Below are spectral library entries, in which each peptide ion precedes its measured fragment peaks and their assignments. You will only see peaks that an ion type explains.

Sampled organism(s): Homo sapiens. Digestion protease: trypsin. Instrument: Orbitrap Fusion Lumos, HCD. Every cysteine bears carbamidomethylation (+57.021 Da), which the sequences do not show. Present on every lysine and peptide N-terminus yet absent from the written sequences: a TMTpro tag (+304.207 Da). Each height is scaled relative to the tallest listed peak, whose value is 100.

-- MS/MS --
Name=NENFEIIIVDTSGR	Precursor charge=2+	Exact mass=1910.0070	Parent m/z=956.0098
mz               Rel. Int. (%)    Annotation
--------------------------------------------------
420.220          100              y(4)
938.455          41               b(5)
1051.538         39               b(6)
947.499          34               prec-NH3++
1164.622         31               b(7)
1363.721         21               y(12)
1492.769         19               y(13)
973.567          18               y(9)
419.257          17               b(1)
175.119          17               y(1)
860.483          17               y(8)
947.006          16               prec-H2O++
1249.682         15               y(11)
747.400          14               y(7)
662.344          14               b(3)
535.247          14               y(5)
634.316          13               y(6)
1277.706         13               b(8)
305.214          12               whole tag
1102.612         11               y(10)
548.300          11               b(2)
1491.802         11               b(10)
P(correct): 99%

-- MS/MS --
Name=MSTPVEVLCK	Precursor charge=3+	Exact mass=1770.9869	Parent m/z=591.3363
mz               Rel. Int. (%)    Annotation
--------------------------------------------------
611.351          100              y(2)
624.335          79               b(3)
949.498          74               b(6)
451.321          47               y(1)
724.435          37               y(3)
606.325          33               b(3)-H2O
820.456          32               b(5)
326.171          22               int PVE
306.179          17               y(2)++
1048.567         15               b(7)
169.134          10               int PV-CO
436.255          10               b(1)
523.287          9                b(2)
823.503          8                y(4)
197.128          7                int PV
305.214          7                whole tag
921.504          6                a(6)
792.458          6                a(5)
952.546          5                y(5)
596.341          5                a(3)
362.721          4                y(3)++
P(correct): 99%

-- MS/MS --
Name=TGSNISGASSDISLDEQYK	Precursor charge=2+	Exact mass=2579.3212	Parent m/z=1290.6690
mz               Rel. Int. (%)    Annotation
--------------------------------------------------
451.320          100              y(1)
664.359          78               b(4)
777.442          71               b(5)
871.484          69               y(4)
614.384          68               y(2)
1281.624         64               b(11)
1186.626         51               y(7)
992.533          51               b(8)
986.510          49               y(5)
864.474          48               b(6)
1282.162         48               prec-NH3++
406.262          47               b(1)
1710.852         41               b(15) M+1
1804.891         39               y(14) M+1
1300.713         38               y(8) M+1
742.442          38               y(3)
305.214          34               whole tag
1395.709         33               b(12) M+1
1299.710         33               y(8)
749.448          26               a(5)
1079.563         26               b(9)
921.495          23               b(7)
1394.707         23               b(12)
1709.848         22               b(15)
550.316          21               b(3)
1803.889         20               y(14)
1099.594         19               y(6)
463.283          17               b(2)
1588.802         15               y(11)
853.472          15               y(4)-H2O
P(correct): 99%